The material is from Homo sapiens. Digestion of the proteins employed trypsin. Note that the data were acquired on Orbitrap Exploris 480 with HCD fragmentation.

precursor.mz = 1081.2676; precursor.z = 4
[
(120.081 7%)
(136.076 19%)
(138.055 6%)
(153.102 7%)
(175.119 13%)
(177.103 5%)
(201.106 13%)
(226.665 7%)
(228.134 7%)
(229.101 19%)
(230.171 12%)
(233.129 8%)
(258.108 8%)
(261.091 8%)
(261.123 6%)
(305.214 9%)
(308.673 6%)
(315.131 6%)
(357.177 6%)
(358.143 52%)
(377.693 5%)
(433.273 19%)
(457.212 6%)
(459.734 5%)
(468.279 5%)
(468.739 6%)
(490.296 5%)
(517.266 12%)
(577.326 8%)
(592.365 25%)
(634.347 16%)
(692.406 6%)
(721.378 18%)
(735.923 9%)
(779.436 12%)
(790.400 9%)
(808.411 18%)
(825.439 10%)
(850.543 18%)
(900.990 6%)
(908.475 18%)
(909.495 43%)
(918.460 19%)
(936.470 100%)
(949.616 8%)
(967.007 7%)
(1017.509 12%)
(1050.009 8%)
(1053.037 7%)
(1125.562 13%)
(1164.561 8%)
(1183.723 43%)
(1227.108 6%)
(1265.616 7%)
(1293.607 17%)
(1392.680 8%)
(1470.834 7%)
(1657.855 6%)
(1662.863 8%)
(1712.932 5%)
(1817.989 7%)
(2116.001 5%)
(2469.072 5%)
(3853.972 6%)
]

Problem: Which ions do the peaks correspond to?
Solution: {"b7": 936.470, "PME internal": 358.143, "y14²⁺": 909.495, "y8": 1183.723, "y8²⁺": 592.365, "b1": 433.273, "PM internal": 229.101, "b7-H2O": 918.460, "imm(Y)": 136.076, "b6": 808.411, "a7": 908.475, "b5": 721.378, "y5": 850.543, "b10": 1293.607, "b4": 634.347, "PM-CO internal": 201.106, "y1": 175.119, "y12²⁺": 779.436, "b6-H2O": 790.400, "intact tag": 305.214, "y11²⁺": 735.923, "b9": 1164.561, "b3": 577.326, "ME internal": 261.091, "QE internal": 258.108, "b11": 1392.680, "PY-CO internal": 233.129, "y6": 949.616, "imm(F)": 120.081, "VQ internal": 228.134, "y17²⁺": 1053.037, "y11": 1470.834, "y14": 1817.989, "a10": 1265.616, "y15²⁺": 967.007, "y21²⁺": 1227.108, "EVQ internal": 357.177, "PMEV internal": 457.212, "QEG internal": 315.131, "y14-NH3²⁺": 900.990, "y10²⁺": 692.406, "PY internal": 261.123, "b2": 490.296}

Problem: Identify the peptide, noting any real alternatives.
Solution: [TMTpro]-QGSGSSQPMEVQEGYGFGSGDDPYSSAEPHVSGVK[TMTpro]R
Match confidence: 0.99
Other possibilities: none found

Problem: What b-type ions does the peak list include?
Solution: b1, b2, b3, b4, b5, b6, b7, b9, b10 and b11.

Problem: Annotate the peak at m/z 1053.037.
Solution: m/z 1053.037 is assigned as y17²⁺, that is, the last 17 residues (GDDPYSSAEPHVSGVKR), charge 2+.

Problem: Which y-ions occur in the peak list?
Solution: y1, y5, y6, y8, y10, y11, y12, y14, y15, y17 and y21.

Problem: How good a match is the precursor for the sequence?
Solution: The m/z calculates to 1081.2692, so the error is -1.5 ppm.